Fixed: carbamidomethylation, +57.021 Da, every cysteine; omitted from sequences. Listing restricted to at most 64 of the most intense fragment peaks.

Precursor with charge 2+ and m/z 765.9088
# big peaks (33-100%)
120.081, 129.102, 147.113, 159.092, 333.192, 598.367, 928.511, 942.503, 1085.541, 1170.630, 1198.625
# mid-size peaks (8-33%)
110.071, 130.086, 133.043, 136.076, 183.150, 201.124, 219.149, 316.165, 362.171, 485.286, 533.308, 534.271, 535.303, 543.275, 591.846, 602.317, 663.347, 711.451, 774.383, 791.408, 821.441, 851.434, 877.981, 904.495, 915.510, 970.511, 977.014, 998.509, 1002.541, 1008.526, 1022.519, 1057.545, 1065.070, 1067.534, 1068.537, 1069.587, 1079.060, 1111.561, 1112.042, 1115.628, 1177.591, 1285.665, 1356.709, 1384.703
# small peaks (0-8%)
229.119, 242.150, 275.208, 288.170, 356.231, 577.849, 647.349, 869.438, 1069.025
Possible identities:
* VVRYEGFFSLWK, 0.99
Calculated monoisotopic mass: 1529.8031 Da
Error: -0.0 ppm
Share of listed intensity explained: 53%
Order not shown by the fragments: V1-E5, G6-F7
Marked peaks:
| m/z | ion |
|---|---|
| 1198.625 | b10 |
| 159.092 | W immonium |
| 1170.630 | a10 |
| 147.113 | y1 |
| 333.192 | y2 |
| 120.081 | F immonium |
| 129.102 | y1-H2O |
| 1085.541 | b9 |
| 130.086 | y1-NH3 |
| 1384.703 | b11 |
| 1057.545 | a9 |
| 136.076 | Y immonium |
| 1067.534 | b9-H2O |
| 998.509 | b8 |
| 1356.709 | a11 |
| 851.434 | b7 |
| 663.347 | y5-NH3 |
| 201.124 | int. SL |
| 543.275 | b9^2 |
| 534.271 | b9-H2O^2 |
| 316.165 | y2-NH3 |
| 533.308 | y4 |
| 970.511 | a8 |
| 647.349 | b5 |

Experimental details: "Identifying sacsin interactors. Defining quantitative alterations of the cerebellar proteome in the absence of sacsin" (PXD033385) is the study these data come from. The study's record names Homo sapiens and Mus musculus. Experimental condition: strain: C57BL/6; material: cerebellum; genotype: wild type; extract: whole tissue lysate (8 M urea); method: Orbitrap Exploris 480. Proteins were proteolysed with trypsin. Fragmentation method: HCD.